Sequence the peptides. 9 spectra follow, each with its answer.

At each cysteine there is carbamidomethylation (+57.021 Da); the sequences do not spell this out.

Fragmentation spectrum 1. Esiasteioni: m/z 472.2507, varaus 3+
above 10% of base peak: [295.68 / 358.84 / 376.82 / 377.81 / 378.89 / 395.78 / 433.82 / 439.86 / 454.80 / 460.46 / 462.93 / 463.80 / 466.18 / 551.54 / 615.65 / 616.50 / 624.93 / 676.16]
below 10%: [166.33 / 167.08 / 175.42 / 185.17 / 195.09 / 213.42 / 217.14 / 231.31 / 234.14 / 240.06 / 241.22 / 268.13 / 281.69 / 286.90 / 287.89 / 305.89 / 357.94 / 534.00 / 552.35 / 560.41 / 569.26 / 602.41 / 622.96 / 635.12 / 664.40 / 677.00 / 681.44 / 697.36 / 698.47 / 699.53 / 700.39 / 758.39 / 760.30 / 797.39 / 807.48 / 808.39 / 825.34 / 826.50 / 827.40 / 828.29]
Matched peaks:
ion	m/z
y1	185.17
b4²⁺	295.68
p-H2O³⁺	466.18
b8²⁺ or y4-H2O	551.54
y4	569.26
b9²⁺ or y9-H2O²⁺	615.65
y9²⁺	624.93
y5	697.36
b5-H2O	700.39
y6	825.34
y6+i	826.50
Likeliest peptide: R[+10.0083]R[+10.0083]QEQQQQQR[+10.0083] (0.99)
Modified residues: a heavy SILAC label on R1, a heavy SILAC label on R2 and a heavy SILAC label on R10; Protein match: Bromodomain-containing protein 4 (BRD4, O60885); Protein positions: 1281-1290; Precursor neutral mass: 1413.730 Da

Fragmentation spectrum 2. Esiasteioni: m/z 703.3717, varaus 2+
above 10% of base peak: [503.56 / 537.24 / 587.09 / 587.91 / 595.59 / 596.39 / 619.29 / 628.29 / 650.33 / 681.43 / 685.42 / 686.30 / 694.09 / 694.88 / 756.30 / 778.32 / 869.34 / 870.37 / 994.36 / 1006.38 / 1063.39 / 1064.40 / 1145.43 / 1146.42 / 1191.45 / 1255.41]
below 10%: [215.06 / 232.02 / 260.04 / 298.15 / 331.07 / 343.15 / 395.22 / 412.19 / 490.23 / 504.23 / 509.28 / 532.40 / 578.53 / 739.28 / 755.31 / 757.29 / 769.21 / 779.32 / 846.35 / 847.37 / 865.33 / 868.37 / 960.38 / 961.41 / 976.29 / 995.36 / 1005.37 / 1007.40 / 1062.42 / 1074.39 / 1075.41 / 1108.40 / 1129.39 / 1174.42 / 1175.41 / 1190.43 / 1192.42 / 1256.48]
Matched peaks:
ion	m/z
b2	215.06
y2	298.15
b3	343.15
y3	412.19
y8²⁺	503.56
a5	509.28
y9²⁺	532.40
b5	537.24
y10²⁺	596.39
y5	628.29
b6	650.33
p-H2O²⁺	694.09
y6-NH3	739.28
y6	756.30
y6+i	757.29
b7	778.32
b7+i	779.32
b8	865.33
y7	869.34
y7+i	870.37
b9-H2O	976.29
b9	994.36
b9+i	995.36
y8	1006.38
y8+i	1007.40
y9	1063.39
y9+i	1064.40
b10	1108.40
y10-NH3	1174.42
y10-NH3+i	1175.41
y10	1191.45
y10+i	1192.42
b11	1255.41
b11+i	1256.48
Likeliest peptide: TIQGHLQSENFK[+4.0251] (0.99)
Modified residues: a SILAC label on K12; Protein match: U2 snRNP-associated SURP motif-containing protein (U2SURP, O15042); Protein positions: 636-647; Precursor neutral mass: 1404.729 Da

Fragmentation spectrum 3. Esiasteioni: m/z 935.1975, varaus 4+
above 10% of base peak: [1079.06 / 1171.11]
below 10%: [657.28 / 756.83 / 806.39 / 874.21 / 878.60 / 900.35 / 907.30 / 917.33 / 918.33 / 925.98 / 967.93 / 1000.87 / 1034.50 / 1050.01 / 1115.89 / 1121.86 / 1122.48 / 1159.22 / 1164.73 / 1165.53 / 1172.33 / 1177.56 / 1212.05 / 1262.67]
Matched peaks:
ion	m/z
y26³⁺	967.93
y28³⁺	1050.01
y30³⁺	1121.86
y31³⁺	1171.11
Likeliest peptide: NIFESFVDYVAVEQLDGDNK[+4.0251]YDAGEHGLQEAEK[+4.0251] (0.90)
Modified residues: a SILAC label on K20 and a SILAC label on K33; Protein match: Ubiquitin carboxyl-terminal hydrolase 7 (USP7, Q93009); Protein positions: 359-391; Precursor neutral mass: 3736.761 Da

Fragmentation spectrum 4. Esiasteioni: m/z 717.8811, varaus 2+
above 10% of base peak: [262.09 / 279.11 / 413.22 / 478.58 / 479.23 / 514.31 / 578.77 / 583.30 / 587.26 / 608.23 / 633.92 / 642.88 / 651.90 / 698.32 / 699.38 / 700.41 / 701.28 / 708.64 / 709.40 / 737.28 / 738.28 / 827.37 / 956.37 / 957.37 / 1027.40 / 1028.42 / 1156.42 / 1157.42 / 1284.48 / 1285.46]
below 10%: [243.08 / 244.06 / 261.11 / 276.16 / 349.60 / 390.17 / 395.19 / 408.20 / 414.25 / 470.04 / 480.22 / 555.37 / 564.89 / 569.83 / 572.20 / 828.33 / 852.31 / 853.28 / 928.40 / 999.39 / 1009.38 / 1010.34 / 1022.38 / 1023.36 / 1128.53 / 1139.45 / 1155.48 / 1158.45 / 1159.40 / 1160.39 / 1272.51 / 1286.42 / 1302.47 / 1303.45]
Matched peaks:
ion	m/z
y2-H2O	261.11
y2-NH3	262.09
b2	276.16
y2	279.11
b6²⁺	349.60
y3-H2O	390.17
b3-H2O	395.19
y3	408.20
b3	413.22
b8²⁺	478.58
y4	479.23
y4+i	480.22
b9²⁺	514.31
a5	555.37
b10-H2O²⁺	569.83
b10²⁺	578.77
b5	583.30
y5	608.23
b11-H2O²⁺	633.92
b11²⁺	642.88
b6	698.32
b6+i	699.38
p-H2O²⁺	708.64
y6	737.28
y6+i	738.28
b7	827.37
b7+i	828.33
y7	852.31
y7+i	853.28
a8	928.40
b8	956.37
b8+i	957.37
a9	999.39
b9-H2O	1009.38
y9	1022.38
y9+i	1023.36
b9	1027.40
b9+i	1028.42
a10	1128.53
b10-NH3	1139.45
b10	1156.42
b10+i	1157.42
y10	1159.40
y10+i	1160.39
y11	1272.51
b11	1284.48
b11+i	1285.46
Likeliest peptide: R[+6.0201]LHGLDEEAEQK[+4.0251] (0.99)
Modified residues: a heavy SILAC label on R1 and a SILAC label on K12; Protein match: DNA replication licensing factor MCM4 (MCM4, P33991); Protein positions: 428-439; Precursor neutral mass: 1433.748 Da

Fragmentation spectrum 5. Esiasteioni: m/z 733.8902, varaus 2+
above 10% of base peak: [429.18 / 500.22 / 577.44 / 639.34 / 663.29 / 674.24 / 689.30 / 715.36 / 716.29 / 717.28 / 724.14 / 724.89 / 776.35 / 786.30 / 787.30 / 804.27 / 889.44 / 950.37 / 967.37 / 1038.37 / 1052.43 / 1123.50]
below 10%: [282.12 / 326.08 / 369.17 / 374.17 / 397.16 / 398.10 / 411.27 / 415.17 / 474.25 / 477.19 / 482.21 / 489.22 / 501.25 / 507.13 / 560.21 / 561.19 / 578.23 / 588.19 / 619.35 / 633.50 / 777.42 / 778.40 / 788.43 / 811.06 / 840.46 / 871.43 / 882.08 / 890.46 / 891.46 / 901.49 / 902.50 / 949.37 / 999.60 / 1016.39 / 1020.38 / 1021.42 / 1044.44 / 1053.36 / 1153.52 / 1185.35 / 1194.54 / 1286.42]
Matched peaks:
ion	m/z
y2	282.12
b4-H2O	326.08
b5-H2O	397.16
b5	415.17
y3	429.18
y4-H2O	482.21
y4	500.22
y4+i	501.25
b6-H2O	560.21
b6-NH3	561.19
y11-H2O²⁺	639.34
y5	663.29
b7-NH3	674.24
p-H2O²⁺	724.89
y6	776.35
y6+i	777.42
b8-H2O	786.30
b8-NH3	787.30
b8-NH3+i	788.43
b8	804.27
y7-H2O	871.43
y7	889.44
y7+i	890.46
b9-H2O	949.37
b9-NH3	950.37
b9	967.37
b10-H2O	1020.38
b10-NH3	1021.42
b10	1038.37
y8	1052.43
y8+i	1053.36
y9	1123.50
b11	1185.35
y10	1194.54
b12	1286.42
Likeliest peptide: GNTAAYLLYAFTR[+6.0201] (0.99)
Modified residues: a heavy SILAC label on R13; Protein match: Arginine--tRNA ligase, cytoplasmic (RARS1, P54136); Protein positions: 528-540; Precursor neutral mass: 1465.766 Da

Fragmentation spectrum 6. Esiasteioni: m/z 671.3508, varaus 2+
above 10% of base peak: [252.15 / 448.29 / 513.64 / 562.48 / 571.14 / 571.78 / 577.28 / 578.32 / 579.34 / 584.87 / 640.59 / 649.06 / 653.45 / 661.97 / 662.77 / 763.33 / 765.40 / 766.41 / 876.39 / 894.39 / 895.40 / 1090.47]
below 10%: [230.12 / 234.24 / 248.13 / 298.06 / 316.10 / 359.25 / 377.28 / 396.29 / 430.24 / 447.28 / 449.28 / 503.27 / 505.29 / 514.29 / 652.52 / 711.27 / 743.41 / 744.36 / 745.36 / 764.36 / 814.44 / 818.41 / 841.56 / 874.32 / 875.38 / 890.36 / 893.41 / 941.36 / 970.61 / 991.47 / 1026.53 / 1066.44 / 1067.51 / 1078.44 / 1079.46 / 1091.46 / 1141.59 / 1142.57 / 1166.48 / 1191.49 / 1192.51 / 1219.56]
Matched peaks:
ion	m/z
y2-H2O	234.24
y2	252.15
b3-H2O	298.06
b3	316.10
y4	448.29
y4+i	449.28
y8²⁺	513.64
y9-H2O²⁺	562.48
y9²⁺	571.14
b5	577.28
y5	579.34
p-H2O²⁺	661.97
b6-H2O	745.36
b6	763.33
b6+i	764.36
y6	765.40
y6+i	766.41
b7-H2O or y7-H2O	876.39
y7 or b7	894.39
b8	991.47
y8	1026.53
b9	1090.47
b9+i	1091.46
y9	1141.59
y9+i	1142.57
b10	1191.49
b10+i	1192.51
Likeliest peptide: AEDK[+4.0251]EWMPVTK[+4.0251] (0.99)
Modified residues: a SILAC label on K4 and a SILAC label on K11; Protein match: Small ribosomal subunit protein uS5 (RPS2, P15880); Protein positions: 55-65; Precursor neutral mass: 1340.687 Da

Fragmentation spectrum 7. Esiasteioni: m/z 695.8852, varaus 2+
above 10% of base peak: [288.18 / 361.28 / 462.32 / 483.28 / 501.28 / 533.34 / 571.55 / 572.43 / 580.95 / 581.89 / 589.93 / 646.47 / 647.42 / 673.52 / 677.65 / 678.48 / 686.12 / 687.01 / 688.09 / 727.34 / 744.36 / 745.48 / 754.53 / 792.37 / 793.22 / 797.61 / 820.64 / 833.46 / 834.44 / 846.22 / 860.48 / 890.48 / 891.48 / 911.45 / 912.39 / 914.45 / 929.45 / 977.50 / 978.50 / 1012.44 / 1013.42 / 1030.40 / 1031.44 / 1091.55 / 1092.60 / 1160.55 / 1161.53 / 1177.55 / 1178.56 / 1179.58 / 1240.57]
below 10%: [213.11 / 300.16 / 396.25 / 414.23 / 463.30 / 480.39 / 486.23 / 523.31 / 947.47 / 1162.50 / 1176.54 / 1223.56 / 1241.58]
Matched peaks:
ion	m/z
b2	213.11
b3	300.16
y3	361.28
b4-H2O	396.25
b4	414.23
y4	462.32
y4+i	463.30
y9-H2O²⁺	480.39
b5-H2O	483.28
b5	501.28
y5-H2O	572.43
y11²⁺	589.93
y12²⁺	646.47
y6	647.42
p-H2O²⁺	687.01
b7-NH3	727.34
b7	744.36
y7	833.46
y7+i	834.44
y8	890.48
y8+i	891.48
b9-H2O	911.45
b9-NH3	912.39
b9	929.45
y9	977.50
y9+i	978.50
b10-H2O	1012.44
b10-NH3	1013.42
b10	1030.40
b10+i	1031.44
y10	1091.55
y10+i	1092.60
y11-H2O	1160.55
y11-NH3	1161.53
y11-NH3+i	1162.50
y11	1178.56
y11+i	1179.58
b12-NH3	1223.56
b12	1240.57
b12+i	1241.58
Likeliest peptide: VLSNSGWGQTPIK[+4.0251] (0.99)
Modified residues: a SILAC label on K13; Protein match: Trinucleotide repeat-containing gene 6A protein (TNRC6A, Q8NDV7); Protein positions: 717-729; Precursor neutral mass: 1389.756 Da

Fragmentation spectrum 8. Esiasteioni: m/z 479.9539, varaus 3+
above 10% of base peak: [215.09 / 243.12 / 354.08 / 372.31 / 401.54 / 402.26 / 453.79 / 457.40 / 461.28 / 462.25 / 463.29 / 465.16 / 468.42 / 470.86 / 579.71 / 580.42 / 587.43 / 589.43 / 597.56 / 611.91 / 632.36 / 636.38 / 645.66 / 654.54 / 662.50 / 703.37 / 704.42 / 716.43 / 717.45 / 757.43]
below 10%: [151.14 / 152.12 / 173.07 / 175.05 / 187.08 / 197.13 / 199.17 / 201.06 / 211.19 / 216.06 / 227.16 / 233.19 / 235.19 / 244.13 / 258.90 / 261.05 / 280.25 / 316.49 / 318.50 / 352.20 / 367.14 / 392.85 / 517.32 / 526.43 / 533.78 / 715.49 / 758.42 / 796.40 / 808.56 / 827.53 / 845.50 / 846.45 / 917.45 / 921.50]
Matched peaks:
ion	m/z
y1	151.14
b3²⁺	197.13
b2	280.25
y6²⁺	352.20
y7²⁺	401.54
b8²⁺	461.28
y4	517.32
y10²⁺	579.71
y5	632.36
b5	636.38
y6	703.37
y6+i	704.42
y8	917.45
b8	921.50
Likeliest peptide: FK[+4.0251]LQDVADSFK[+4.0251]K[+4.0251] (0.99)
Modified residues: a SILAC label on K2, a SILAC label on K11 and a SILAC label on K12; Precursor neutral mass: 1436.840 Da

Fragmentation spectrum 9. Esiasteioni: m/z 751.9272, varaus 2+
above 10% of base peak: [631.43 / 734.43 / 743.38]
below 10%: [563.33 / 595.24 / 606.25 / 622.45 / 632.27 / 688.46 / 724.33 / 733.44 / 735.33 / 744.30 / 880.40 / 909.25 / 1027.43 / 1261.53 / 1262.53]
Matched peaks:
ion	m/z
y4	563.33
y10²⁺	631.43
b6	724.33
Likeliest peptide: QLPHFTSEHIK[+4.0251]R[+6.0201] (0.90)
Modified residues: a SILAC label on K11 and a heavy SILAC label on R12; Protein match: U5 small nuclear ribonucleoprotein 200 kDa helicase (SNRNP200, O75643); Protein positions: 1962-1973; Precursor neutral mass: 1501.840 Da

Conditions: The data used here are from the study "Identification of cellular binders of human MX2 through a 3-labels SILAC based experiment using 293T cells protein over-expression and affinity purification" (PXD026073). Origin (species): Homo sapiens. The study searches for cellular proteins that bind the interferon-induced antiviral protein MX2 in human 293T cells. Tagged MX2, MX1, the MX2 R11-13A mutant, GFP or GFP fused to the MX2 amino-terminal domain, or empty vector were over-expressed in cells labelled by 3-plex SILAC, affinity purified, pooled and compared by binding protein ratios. Cleaved with trypsin. Spectra from LTQ Orbitrap Velos. Fragment masses are of low resolution, good to about 0.5 m/z.